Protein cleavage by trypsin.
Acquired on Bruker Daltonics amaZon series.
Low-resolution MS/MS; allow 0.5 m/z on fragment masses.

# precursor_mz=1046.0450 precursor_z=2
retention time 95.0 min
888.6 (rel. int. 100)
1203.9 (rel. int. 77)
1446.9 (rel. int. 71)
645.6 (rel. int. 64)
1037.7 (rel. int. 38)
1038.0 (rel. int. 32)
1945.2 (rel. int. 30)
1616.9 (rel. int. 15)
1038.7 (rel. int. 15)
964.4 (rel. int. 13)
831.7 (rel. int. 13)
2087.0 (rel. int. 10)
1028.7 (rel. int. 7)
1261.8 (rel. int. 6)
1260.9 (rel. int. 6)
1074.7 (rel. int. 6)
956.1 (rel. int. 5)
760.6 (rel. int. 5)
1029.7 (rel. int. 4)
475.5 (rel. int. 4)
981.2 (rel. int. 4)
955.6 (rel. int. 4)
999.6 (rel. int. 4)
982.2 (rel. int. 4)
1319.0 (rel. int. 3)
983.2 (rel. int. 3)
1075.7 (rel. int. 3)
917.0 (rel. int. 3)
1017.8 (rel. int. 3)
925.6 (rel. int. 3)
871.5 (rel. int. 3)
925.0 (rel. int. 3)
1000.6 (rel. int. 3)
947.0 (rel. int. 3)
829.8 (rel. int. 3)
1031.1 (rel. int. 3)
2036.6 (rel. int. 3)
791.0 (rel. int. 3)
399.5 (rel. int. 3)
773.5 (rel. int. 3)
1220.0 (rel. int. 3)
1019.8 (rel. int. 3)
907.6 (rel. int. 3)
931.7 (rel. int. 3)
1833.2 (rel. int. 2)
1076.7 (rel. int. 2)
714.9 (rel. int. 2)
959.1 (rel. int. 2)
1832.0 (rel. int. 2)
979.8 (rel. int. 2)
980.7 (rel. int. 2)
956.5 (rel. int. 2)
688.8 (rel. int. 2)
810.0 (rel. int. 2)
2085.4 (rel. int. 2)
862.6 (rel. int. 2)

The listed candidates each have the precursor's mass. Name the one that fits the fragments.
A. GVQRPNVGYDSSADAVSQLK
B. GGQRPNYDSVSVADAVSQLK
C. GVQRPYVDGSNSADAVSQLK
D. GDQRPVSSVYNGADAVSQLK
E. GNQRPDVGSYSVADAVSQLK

It is B, GGQRPNYDSVSVADAVSQLK. Ion matches (b and y): 10 for A, 17 for B, 10 for C, 12 for D and 11 for E.

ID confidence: very high
Marked peaks:
399.5 → b4
475.5 → y4
645.6 → y6
760.6 → y7
773.5 → b7
831.7 → y8
871.5 → b8-NH3
888.6 → b8
964.4 → b19-H2O^2
1074.7 → b10
1075.7 → b10+i
1203.9 → y12
1260.9 → b12
1319.0 → y13
1446.9 → b14
1616.9 → b16
1832.0 → b18
1945.2 → b19